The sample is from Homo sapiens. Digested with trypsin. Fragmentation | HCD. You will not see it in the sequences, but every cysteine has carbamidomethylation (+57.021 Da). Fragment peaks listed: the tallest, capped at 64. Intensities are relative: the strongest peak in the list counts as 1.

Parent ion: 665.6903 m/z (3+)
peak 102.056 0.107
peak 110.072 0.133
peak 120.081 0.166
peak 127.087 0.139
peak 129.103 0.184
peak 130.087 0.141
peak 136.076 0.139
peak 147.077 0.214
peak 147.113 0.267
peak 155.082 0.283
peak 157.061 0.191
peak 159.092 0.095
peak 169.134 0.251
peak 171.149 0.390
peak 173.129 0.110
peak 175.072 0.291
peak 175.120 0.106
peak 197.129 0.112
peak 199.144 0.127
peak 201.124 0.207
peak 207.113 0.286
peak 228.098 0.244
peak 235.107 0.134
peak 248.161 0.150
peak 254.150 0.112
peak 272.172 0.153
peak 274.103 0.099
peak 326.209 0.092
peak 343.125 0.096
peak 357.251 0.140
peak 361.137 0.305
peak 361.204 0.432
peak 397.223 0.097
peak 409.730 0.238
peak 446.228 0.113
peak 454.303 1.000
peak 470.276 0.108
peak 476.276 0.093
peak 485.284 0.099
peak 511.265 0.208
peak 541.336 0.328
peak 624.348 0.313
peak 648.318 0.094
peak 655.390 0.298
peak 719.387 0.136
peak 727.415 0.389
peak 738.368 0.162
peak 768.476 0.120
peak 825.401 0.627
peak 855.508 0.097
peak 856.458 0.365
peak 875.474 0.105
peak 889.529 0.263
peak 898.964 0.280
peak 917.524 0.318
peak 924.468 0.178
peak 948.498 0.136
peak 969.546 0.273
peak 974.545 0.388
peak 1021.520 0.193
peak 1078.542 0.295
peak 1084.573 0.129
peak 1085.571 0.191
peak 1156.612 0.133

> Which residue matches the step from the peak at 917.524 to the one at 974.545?
Spacing 57.021 -> glycine (G), residue mass 57.021.

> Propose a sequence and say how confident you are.
VVDRPGPPVGPVSFDEVTK
Conf.: 99%

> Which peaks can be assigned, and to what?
{"147.113": "y1", "248.161": "y2", "476.276": "y4", "738.368": "y6", "825.401": "y7", "924.468": "y8", "1021.520": "y9", "511.265": "y9++", "1078.542": "y10", "898.964": "y17++", "948.498": "y18++", "199.144": "b2", "470.276": "b4", "624.348": "b6", "361.204": "b7++", "409.730": "b8++", "917.524": "b9", "974.545": "b10", "129.103": "y1-H2O", "130.087": "y1-NH3", "171.149": "a2", "889.529": "a9", "254.150": "PVG internal", "102.056": "imm E", "120.081": "imm F"}

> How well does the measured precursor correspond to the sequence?
The calculated m/z equals 665.6897; accordingly, the error equals +0.9 ppm.